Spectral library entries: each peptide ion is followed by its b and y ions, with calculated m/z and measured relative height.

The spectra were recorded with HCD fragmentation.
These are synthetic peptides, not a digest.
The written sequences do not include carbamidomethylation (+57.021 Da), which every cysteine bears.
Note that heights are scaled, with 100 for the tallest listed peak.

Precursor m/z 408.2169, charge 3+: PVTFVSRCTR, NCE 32
'175.119': 10 [y1]
'197.128': 7 [b2]
'276.167': 2 [y2]
'298.176': 1 [b3]
'340.169': 2 [y5(2+)]
'389.703': 5 [y6(2+)]
'436.197': 4 [y3]
'463.237': 12 [y7(2+)]
'513.761': 100 [y8(2+)]
'563.295': 67 [y9(2+)]
'679.330': 1 [y5]

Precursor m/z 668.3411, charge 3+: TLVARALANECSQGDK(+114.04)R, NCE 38
'175.119': 37 [y1]
'215.139': 74 [b2]
'417.257': 100 [y2]
'532.284': 31 [y3]
'589.305': 85 [y4]
'612.383': 15 [b6]
'717.364': 41 [y5]
'725.467': 26 [b7]
'796.504': 42 [b8]
'804.396': 95 [y6]
'845.408': 31 [y14(2+)]
'894.942': 65 [y15(2+)]
'910.547': 41 [b9]
'964.427': 53 [y7]
'1039.589': 45 [b10]
'1093.469': 12 [y8]

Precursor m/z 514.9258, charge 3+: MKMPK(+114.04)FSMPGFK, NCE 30
'147.113': 14 [y1]
'224.631': 9 [y4(2+)]
'260.143': 26 [b2]
'290.152': 2 [y5(2+)]
'294.181': 12 [y2]
'351.203': 11 [y3]
'365.691': 5 [b5(2+)]
'391.183': 30 [b3]
'407.202': 2 [y7(2+)]
'439.225': 4 [b6(2+)]
'448.255': 100 [y4]
'488.236': 2 [b4]
'528.271': 9 [y8(2+)]
'576.797': 90 [y9(2+)]
'579.296': 18 [y5]
'642.317': 33 [y10(2+)]
'666.328': 51 [y6]
'706.365': 39 [y11(2+)]
'730.374': 7 [b5]
'813.396': 41 [y7]
'877.442': 2 [b6]
'964.474': 5 [b7]
'1055.534': 4 [y8]
'1095.515': 3 [b8]
'1152.587': 7 [y9]

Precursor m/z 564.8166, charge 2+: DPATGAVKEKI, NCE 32
'132.102': 12 [y1]
'213.087': 84 [b2]
'260.197': 22 [y2]
'284.124': 86 [b3]
'385.172': 33 [b4]
'389.239': 12 [y3]
'423.258': 8 [y8(2+)]
'442.193': 9 [b5]
'458.777': 11 [y9(2+)]
'507.303': 82 [y10(2+)]
'513.230': 19 [b6]
'517.334': 34 [y4]
'612.299': 11 [b7]
'616.403': 23 [y5]
'687.440': 14 [y6]
'744.461': 85 [y7]
'845.509': 100 [y8]
'916.546': 53 [y9]
'997.531': 7 [b10]

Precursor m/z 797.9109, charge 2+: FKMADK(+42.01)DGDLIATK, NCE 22
'147.113': 20 [y1]
'248.160': 37 [y2]
'276.171': 71 [b2]
'319.198': 73 [y3]
'407.211': 37 [b3]
'432.282': 6 [y4]
'478.248': 9 [b4]
'545.366': 34 [y5]
'559.290': 32 [y10(2+)]
'593.275': 100 [b5]
'660.329': 22 [y12(2+)]
'717.414': 41 [y7]
'724.377': 20 [y13(2+)]
'724.858': 26 [b13(2+)]
'763.381': 20 [b6]
'832.441': 33 [y8]
'878.408': 25 [b7]
'1002.547': 80 [y9]
'1050.456': 28 [b9]
'1117.573': 26 [y10]
'1163.540': 19 [b10]
'1188.611': 54 [y11]
'1276.624': 39 [b11]
'1319.651': 91 [y12]
'1347.661': 23 [b12]
'1448.709': 10 [b13]

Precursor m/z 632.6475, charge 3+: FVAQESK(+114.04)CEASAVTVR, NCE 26
'175.119': 4 [y1]
'247.144': 33 [b2]
'274.187': 2 [y2]
'318.181': 7 [b3]
'375.235': 15 [y3]
'446.240': 3 [b4]
'474.303': 13 [y4]
'496.745': 4 [y9(2+)]
'545.341': 16 [y5]
'575.282': 5 [b5]
'597.266': 2 [b9(2+)]
'617.814': 5 [y10(2+)]
'661.330': 14 [y11(2+)]
'662.314': 3 [b6]
'703.410': 18 [y7]
'725.851': 11 [y12(2+)]
'761.354': 3 [b13(2+)]
'789.881': 11 [y13(2+)]
'825.399': 100 [y14(2+)]
'832.452': 11 [y8]
'874.933': 8 [y15(2+)]
'904.452': 2 [b7]
'992.483': 13 [y9]
'1234.621': 3 [y10]
'1321.653': 3 [y11]

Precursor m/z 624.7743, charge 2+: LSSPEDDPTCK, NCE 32
'147.113': 4 [y1]
'201.123': 11 [b2]
'307.143': 11 [y2]
'408.191': 3 [y3]
'481.200': 100 [y8(2+)]
'505.244': 67 [y4]
'524.716': 29 [y9(2+)]
'620.271': 14 [y5]
'735.298': 24 [y6]
'864.340': 21 [y7]
'961.393': 51 [y8]
'1048.425': 20 [y9]
'1135.457': 15 [y10]